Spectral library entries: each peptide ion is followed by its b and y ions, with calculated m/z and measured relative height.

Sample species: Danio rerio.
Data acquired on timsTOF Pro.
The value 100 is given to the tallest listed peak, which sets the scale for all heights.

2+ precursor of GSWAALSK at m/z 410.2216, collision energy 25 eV
234.145	76	y(2)
347.229	39	y(3)
418.266	66	y(4)
473.214	61	b(5)
489.303	100	y(5)
673.330	10	b(7)
675.382	34	y(6)

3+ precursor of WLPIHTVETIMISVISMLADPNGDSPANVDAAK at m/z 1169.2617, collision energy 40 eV
218.150	47	y(2)
404.214	51	y(4)
503.282	34	y(5)
617.325	9	y(6)
647.366	26	b(5)
785.415	11	y(8)
843.394	12	y(17)^2
847.482	13	b(7)
867.487	100	b(15)^2
872.447	56	y(9)
911.003	24	b(16)^2
976.523	54	b(17)^2
976.525	46	b(8)
1033.065	42	b(18)^2
1044.496	11	y(11)
1068.583	9	b(19)^2
1126.097	45	b(20)^2
1174.623	23	b(21)^2
1255.591	19	y(13)
1370.618	11	y(14)
1554.740	48	y(16)

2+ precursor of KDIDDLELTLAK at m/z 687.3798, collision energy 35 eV
218.150	100	y(2)
244.129	94	b(2)
331.234	50	y(3)
432.282	27	y(4)
472.240	60	b(4)
545.366	19	y(5)
587.267	58	b(5)
674.408	54	y(6)
700.351	92	b(6)
787.492	38	y(7)
829.394	38	b(7)
902.519	73	y(8)
942.478	87	b(8)
1017.546	48	y(9)
1043.526	21	b(9)
1130.630	17	y(10)
1156.610	42	b(10)
1245.657	88	y(11)

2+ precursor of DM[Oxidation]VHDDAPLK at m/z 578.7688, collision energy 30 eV
260.197	23	y(2)
263.070	59	b(2)
357.250	70	y(3)
362.138	21	b(3)
428.287	100	y(4)
499.197	18	b(4)
543.314	33	y(5)
614.224	21	b(5)
658.341	27	y(6)
729.251	14	b(6)
795.400	25	y(7)
800.288	42	b(7)
894.468	24	y(8)
897.341	20	b(8)
1010.425	19	b(9)

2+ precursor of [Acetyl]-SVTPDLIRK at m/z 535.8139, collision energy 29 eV
303.214	21	y(2)
330.166	52	b(3)
416.298	29	y(3)
529.382	28	y(4)
644.409	40	y(5)
741.462	100	y(6)
842.509	9	y(7)

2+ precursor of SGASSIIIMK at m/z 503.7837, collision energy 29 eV
278.153	64	y(2)
303.130	14	b(4)
391.237	85	y(3)
503.246	51	b(6)
504.321	80	y(4)
617.405	16	y(5)
704.438	100	y(6)
791.470	46	y(7)
862.507	14	y(8)
919.528	14	y(9)

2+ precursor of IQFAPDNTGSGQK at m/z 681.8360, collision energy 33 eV
242.150	13	b(2)
332.193	14	y(3)
389.218	67	b(3)
419.225	29	y(4)
460.255	60	b(4)
476.246	70	y(5)
577.294	33	y(6)
691.337	24	y(7)
786.378	28	b(7)
806.364	38	y(8)
887.426	4	b(8)
903.417	100	y(9)
944.447	4	b(9)
974.454	17	y(10)
1121.522	26	y(11)
1249.581	19	y(12)

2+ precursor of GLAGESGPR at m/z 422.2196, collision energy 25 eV
329.193	100	y(3)
416.225	18	y(4)
545.268	18	y(5)
602.289	24	y(6)
673.326	80	y(7)